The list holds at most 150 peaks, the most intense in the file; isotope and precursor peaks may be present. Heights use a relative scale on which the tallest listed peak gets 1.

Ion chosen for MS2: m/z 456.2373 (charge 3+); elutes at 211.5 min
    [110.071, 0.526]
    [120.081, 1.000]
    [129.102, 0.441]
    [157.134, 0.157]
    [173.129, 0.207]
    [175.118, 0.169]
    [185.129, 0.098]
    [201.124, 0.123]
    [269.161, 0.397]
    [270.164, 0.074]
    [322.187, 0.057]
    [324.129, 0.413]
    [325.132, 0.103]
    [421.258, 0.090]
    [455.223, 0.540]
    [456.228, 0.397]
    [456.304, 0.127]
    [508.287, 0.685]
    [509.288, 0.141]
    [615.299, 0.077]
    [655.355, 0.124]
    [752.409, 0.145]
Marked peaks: 175.118 = y_1; 322.187 = y_2; 421.258 = y_3; 508.287 = y_4; 655.355 = y_5; 752.409 = y_6; 185.129 = b_2; 615.299 = b_6; 157.134 = a_2; 173.129 = int(SL-CO); 201.124 = int(SL); 120.081 = immonium F; 509.288 = y_4 13C
Proposed peptide: LASLDDPFSVFR - 99%
Modifications: none | Elemental formula: C63H95N15O19 | Calculated monoisotopic mass: 1365.6929 Da | Bonds covered: 7 of 11 | Protein: Succinate dehydrogenase iron-sulfur subunit (sdhB, Q88FA8) | Position in protein: 190-201 | Species: Pseudomonas putida | Order not fixed by the main ion series: L1-A2, S3-D6

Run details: The sample under study is from Pseudomonas putida KT2440. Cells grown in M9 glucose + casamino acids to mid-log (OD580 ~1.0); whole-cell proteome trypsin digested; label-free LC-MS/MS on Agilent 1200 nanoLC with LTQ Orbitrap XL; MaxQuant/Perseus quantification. Sample details: strain: PaW85 (KT2440 isogenic); material: whole cells; genotype: truA deletion; medium: M9 glucose + casamino acids; time: mid-log phase. The protein sample was treated with trypsin for digestion. The mass spectrometer used for acquisition was LTQ Orbitrap XL.